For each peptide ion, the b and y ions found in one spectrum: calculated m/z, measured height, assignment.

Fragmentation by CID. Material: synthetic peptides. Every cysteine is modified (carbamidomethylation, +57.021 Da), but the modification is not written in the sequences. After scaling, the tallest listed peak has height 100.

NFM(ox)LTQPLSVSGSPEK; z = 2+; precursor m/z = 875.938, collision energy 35
262.1186 / 1 "b2"
373.2082 / 10 "y3"
409.1540 / 12 "b3"
460.2402 / 2 "y4"
517.2617 / 4 "y5"
522.2381 / 9 "b4"
604.2937 / 21 "y6"
623.2858 / 14 "b5"
703.3621 / 6 "y7"
745.3820 / 13 "y14^2"
751.3444 / 26 "b6"
790.3941 / 15 "y8"
818.9162 / 5 "y15^2"
848.3971 / 2 "b7"
903.4782 / 2 "y9"
961.4811 / 7 "b8"
1000.5309 / 100 "y10"
1048.5132 / 3 "b9"
1128.5895 / 25 "y11"
1147.5817 / 6 "b10"
1229.6372 / 22 "y12"
1234.6136 / 3 "b11"
1342.7213 / 10 "y13"
1378.6671 / 8 "b13"
1489.7567 / 3 "y14"
1604.7625 / 2 "b15"

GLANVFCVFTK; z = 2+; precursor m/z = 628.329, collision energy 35
242.1499 / 3 "b3"
248.1605 / 5 "y2"
356.1928 / 4 "b4"
395.2289 / 16 "y3"
455.2613 / 30 "b5"
494.2973 / 7 "y4"
507.7575 / 2 "y8^2"
543.2761 / 19 "y9^2"
599.8181 / 1 "y10^2"
602.3297 / 6 "b6"
654.3279 / 21 "y5"
762.3604 / 2 "b7"
801.3964 / 100 "y6"
861.4287 / 9 "b8"
900.4648 / 13 "y7"
1008.4971 / 9 "b9"
1014.5077 / 16 "y8"
1085.5448 / 8 "y9"
1109.5448 / 5 "b10"

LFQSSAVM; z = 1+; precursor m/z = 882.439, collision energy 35
389.2183 / 4 "b3"
476.2504 / 3 "b4"
494.2279 / 1 "y5"
563.2824 / 5 "b5"
622.2865 / 8 "y6"
634.3195 / 45 "b6"
733.3879 / 100 "b7"

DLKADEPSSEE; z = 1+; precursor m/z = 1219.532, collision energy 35
428.2504 / 6 "b4"
451.1671 / 2 "y4"
543.2773 / 11 "b5"
548.2198 / 45 "y5"
672.3199 / 59 "b6"
677.2625 / 10 "y6"
769.3727 / 3 "b7"
792.2894 / 4 "y7"
856.4047 / 7 "b8"
863.3265 / 11 "y8"
943.4367 / 13 "b9"
991.4214 / 41 "y9"
1072.4794 / 51 "b10"
1104.5055 / 100 "y10"

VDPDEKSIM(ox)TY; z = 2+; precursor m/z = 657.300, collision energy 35
215.1026 / 1 "b2"
283.1288 / 3 "y2"
430.1642 / 2 "y3"
550.2524 / 100 "y9^2"
556.2249 / 2 "b5"
566.7632 / 4 "b10^2"
607.7659 / 3 "y10^2"
630.2803 / 2 "y5"
758.3753 / 1 "y6"
884.4360 / 2 "b8"
887.4179 / 2 "y7"
1031.4714 / 4 "b9"
1099.4976 / 5 "y9"

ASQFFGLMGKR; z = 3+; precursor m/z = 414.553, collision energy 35
159.0764 / 9 "b2"
246.1416 / 2 "y4^2"
287.1350 / 2 "b3"
331.1943 / 5 "y6^2"
360.2354 / 1 "y3"
404.7285 / 14 "y7^2"
434.2034 / 2 "b4"
478.2628 / 64 "y8^2"
491.2759 / 1 "y4"
534.2708 / 10 "b10^2"
542.2921 / 100 "y9^2"
581.2719 / 2 "b5"
585.8080 / 14 "y10^2"

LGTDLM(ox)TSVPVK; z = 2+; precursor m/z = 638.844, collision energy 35
343.2340 / 38 "y3"
387.1874 / 3 "b4"
442.3024 / 8 "y4"
445.7544 / 2 "y8^2"
500.2715 / 3 "b5"
529.3344 / 5 "y5"
553.7917 / 9 "y10^2"
582.3025 / 3 "y11^2"
630.3821 / 100 "y6"
748.3546 / 2 "b7"
777.4175 / 14 "y7"
835.3866 / 2 "b8"
890.5016 / 9 "y8"
934.4550 / 15 "b9"
1005.5285 / 5 "y9"
1106.5762 / 1 "y10"
1130.5762 / 5 "b11"
1163.5977 / 2 "y11"